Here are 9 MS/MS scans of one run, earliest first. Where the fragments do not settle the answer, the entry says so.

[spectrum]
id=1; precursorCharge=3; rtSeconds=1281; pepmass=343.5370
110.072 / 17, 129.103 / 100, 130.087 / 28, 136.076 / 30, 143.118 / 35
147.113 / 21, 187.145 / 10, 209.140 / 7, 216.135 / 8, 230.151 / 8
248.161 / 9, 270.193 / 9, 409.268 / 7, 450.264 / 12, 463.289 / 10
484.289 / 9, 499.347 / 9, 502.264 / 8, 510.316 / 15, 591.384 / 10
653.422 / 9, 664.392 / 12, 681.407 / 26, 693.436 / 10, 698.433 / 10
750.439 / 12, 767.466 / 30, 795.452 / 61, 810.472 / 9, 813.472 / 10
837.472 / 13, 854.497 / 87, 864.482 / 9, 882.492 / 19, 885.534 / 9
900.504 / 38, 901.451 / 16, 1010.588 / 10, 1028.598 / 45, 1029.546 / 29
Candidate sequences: no confident match

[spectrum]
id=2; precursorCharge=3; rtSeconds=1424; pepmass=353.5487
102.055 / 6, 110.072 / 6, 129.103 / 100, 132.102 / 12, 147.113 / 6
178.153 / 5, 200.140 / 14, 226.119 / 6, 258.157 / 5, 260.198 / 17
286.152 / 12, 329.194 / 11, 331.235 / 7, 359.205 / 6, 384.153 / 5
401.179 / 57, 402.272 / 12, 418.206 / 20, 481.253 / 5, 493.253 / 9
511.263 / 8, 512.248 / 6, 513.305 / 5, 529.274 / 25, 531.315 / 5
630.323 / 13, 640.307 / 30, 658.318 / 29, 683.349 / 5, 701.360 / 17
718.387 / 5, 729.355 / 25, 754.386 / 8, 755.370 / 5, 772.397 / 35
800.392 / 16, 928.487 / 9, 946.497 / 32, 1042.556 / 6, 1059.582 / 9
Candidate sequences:
1. ERDKKLAAK [strong, 95%]
Assignments: 147.113 = y1; 402.272 = y4; 286.152 = b2; 401.179 = b3; 529.274 = b4; 129.103 = y1-H2O; 200.140 = y2-H2O; 384.153 = b3-NH3; 511.263 = b4-H2O; 512.248 = b4-NH3; 102.055 = a1; 258.157 = a2
Probable co-eluting peptide: REDKEAAKL [z=3] - 132.102 = y1; 260.198 = y2; 331.235 = y3; 531.315 = y5; 658.318 = b5; 729.355 = b6; 800.392 = b7; 928.487 = b8

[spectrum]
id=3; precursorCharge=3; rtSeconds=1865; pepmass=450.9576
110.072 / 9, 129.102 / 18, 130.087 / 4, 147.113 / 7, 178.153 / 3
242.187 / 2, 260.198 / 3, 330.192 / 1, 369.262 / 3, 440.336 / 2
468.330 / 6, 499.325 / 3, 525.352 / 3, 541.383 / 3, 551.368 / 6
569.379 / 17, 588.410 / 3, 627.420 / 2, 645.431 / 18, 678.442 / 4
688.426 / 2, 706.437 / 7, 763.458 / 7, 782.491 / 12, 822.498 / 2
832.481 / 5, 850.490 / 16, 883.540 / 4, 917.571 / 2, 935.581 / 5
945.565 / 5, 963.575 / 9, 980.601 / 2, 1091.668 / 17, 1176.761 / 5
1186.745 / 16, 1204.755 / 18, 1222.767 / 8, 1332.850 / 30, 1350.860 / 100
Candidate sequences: not identified

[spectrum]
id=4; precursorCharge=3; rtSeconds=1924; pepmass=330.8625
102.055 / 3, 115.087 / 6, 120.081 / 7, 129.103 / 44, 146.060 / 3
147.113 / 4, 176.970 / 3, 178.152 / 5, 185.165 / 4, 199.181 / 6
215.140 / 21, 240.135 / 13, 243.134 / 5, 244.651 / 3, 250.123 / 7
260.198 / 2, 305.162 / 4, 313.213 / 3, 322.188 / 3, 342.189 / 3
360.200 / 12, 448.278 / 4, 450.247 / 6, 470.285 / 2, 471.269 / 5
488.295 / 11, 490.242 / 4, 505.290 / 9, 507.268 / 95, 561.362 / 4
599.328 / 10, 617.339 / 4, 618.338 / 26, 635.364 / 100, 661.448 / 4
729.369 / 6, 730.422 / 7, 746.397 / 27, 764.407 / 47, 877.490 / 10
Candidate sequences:
1. ILEKGQRF [very strong, 99%]
Assignments: 322.188 = y2; 450.247 = y3; 507.268 = y4; 635.364 = y5; 764.407 = y6; 877.490 = y7; 305.162 = y2-NH3; 490.242 = y4-NH3; 618.338 = y5-NH3; 746.397 = y6-H2O; 199.181 = a2; 215.140 = int. LE-CO; 243.134 = int. LE; 342.189 = int. GQR; 470.285 = int. KGQR; 102.055 = imm(E); 120.081 = imm(F)

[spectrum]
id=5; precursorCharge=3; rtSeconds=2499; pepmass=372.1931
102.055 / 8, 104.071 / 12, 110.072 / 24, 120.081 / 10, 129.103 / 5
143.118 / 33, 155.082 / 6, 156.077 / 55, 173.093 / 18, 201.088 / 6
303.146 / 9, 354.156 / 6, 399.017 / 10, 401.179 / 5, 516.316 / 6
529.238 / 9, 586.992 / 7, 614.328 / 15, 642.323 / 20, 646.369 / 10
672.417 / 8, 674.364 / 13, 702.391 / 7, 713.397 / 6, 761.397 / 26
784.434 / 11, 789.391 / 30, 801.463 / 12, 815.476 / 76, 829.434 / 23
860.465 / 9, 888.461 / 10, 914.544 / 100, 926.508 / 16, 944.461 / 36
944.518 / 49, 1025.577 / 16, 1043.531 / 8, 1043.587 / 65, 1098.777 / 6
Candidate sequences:
1. AVDERQLFH [strong, 95%]
Assignments: 156.077 = y1; 303.146 = y2; 829.434 = y6; 944.461 = y7; 1043.531 = y8; 143.118 = a2; 401.179 = int. DER; 529.238 = int. DERQ; 102.055 = imm(E); 110.072 = imm(H); 120.081 = imm(F)

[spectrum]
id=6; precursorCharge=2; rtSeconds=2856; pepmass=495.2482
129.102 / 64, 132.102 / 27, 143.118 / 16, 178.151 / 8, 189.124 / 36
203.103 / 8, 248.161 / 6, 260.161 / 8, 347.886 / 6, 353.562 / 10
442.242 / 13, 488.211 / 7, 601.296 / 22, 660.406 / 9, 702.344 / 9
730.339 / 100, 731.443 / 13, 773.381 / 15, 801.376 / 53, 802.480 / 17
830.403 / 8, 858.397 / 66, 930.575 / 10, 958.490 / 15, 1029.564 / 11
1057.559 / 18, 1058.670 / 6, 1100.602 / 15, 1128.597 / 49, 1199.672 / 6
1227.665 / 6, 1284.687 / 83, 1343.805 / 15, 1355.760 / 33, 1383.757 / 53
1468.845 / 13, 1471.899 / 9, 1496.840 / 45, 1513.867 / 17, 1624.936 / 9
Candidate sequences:
1. REDSLEAGL [strong, 95%]
Assignments: 132.102 = y1; 189.124 = y2; 260.161 = y3; 488.211 = b4; 601.296 = b5; 730.339 = b6; 801.376 = b7; 858.397 = b8; 702.344 = a6; 773.381 = a7; 830.403 = a8

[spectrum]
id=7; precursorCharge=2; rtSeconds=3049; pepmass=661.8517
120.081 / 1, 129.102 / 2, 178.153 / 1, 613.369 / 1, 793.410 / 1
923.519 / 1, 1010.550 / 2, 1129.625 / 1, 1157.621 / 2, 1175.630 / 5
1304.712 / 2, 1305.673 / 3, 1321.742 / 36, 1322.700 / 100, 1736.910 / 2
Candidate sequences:
1. RRPSQNAISFF [strong, 90%]
Assignments: 923.519 = b8; 1010.550 = b9; 1157.621 = b10; 793.410 = b7-NH3; 1129.625 = a10; 1322.700 = p; 120.081 = imm(F)

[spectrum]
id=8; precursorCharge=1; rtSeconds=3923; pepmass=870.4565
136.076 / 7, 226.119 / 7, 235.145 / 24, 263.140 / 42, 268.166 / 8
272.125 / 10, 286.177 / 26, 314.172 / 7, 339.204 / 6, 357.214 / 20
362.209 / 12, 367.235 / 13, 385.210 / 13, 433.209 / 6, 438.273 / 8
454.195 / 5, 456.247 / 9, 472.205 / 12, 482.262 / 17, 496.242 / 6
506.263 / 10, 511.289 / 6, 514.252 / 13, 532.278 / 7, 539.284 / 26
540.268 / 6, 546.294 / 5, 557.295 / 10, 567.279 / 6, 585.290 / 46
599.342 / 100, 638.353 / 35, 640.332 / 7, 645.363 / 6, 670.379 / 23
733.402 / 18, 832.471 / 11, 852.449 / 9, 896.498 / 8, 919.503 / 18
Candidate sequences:
1. AEAPGLVDV [strong, 90%]
Assignments: 599.342 = y6; 670.379 = y7; 272.125 = b3; 539.284 = b6; 638.353 = b7; 314.172 = y3-H2O; 511.289 = a6; 852.449 = p-H2O; 226.119 = int. APG; 268.166 = int. PGL; 339.204 = int. APGL; 367.235 = int. PGLV; 385.210 = int. GLVD; 482.262 = int. PGLVD

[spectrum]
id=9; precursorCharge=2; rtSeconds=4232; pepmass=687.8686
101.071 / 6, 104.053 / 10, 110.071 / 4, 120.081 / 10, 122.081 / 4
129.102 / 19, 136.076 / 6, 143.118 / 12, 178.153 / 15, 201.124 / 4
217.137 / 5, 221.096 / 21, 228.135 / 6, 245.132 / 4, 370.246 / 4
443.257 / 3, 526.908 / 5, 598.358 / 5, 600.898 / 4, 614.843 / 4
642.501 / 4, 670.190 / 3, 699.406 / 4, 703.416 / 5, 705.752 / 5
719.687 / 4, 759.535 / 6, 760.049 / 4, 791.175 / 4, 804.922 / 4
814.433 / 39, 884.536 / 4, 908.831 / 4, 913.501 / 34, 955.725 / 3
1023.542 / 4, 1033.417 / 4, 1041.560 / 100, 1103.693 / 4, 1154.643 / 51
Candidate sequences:
1. KLQDLTDVQIMA [very strong, 98%]
Assignments: 221.096 = y2; 370.246 = b3; 598.358 = b5; 699.406 = b6; 814.433 = b7; 913.501 = b8; 1041.560 = b9; 1154.643 = b10; 1023.542 = b9-H2O; 217.137 = int. IM-CO; 228.135 = int. VQ; 245.132 = int. IM; 101.071 = imm(Q); 104.053 = imm(M)

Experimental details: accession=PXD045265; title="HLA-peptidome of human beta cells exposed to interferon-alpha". This one is from Homo sapiens. The sample: strain: ECN90 beta-cell line; material: pancreatic beta cells; treatment: interferon-alpha; fraction: odd HPLC fractions pool. The peptides were analyzed without enzymatic digestion. Which instrument? Q Exactive HF.